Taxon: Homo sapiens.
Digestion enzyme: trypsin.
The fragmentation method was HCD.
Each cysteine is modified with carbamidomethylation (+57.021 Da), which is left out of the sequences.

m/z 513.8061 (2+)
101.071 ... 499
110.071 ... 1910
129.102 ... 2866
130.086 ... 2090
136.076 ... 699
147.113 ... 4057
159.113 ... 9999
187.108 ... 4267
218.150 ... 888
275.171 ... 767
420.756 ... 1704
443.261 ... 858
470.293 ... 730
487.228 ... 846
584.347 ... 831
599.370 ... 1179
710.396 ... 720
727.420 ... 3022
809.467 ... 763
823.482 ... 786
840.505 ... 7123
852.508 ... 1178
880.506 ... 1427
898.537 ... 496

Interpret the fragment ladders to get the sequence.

The neutral mass of the precursor (m/z 513.8061, 2+) is 1025.598 Da.

y ladder as read from the C-terminus, with water plus a proton (19.018) as the base:
y1 147.113: +128.095 = K
y2 218.150: +71.037 = A
y3 275.171: +57.021 = G
y5 443.261: +168.090 = perhaps A + P (order unknown)
y6 599.370: +156.109 = R
y7 727.420: +128.050 = Q
y8 840.505: +113.085 = L/I
Step from the last y ion to MH+: 186.10 = perhaps S + V (order unknown)

Take a proton (1.007) as the start and read the b series from the N-terminus:
b2 187.108: +186.101 = perhaps S + V (order unknown)
b? 584.347: +397.239 = a gap (residues unknown)
b? 809.467: +225.120 = perhaps P + Q (order unknown)
b? 880.506: +71.039 = A
End of the b ladder to MH+ - H2O: 128.09 = K

That gives [gap 186.101]LQR[gap 168.090]GAK; these steps do not settle the rest. Read L as L or I.

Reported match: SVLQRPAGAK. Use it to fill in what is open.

186.101 Da is SV, whose residues add up to 186.100.
168.090 Da is PA, whose residues add up to 168.090.
Peptide mass: 1025.598 Da (calculated).

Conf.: very strong, 99%
What each peak is:
101.071 Q immonium
129.102 y1-H2O
130.086 y1-NH3
147.113 y1
159.113 a2
187.108 b2
218.150 y2
275.171 y3
420.756 y8++
443.261 y5
470.293 y9++
584.347 b5
599.370 y6
710.396 y7-NH3
727.420 y7
809.467 b8
823.482 y8-NH3
840.505 y8
852.508 a9
880.506 b9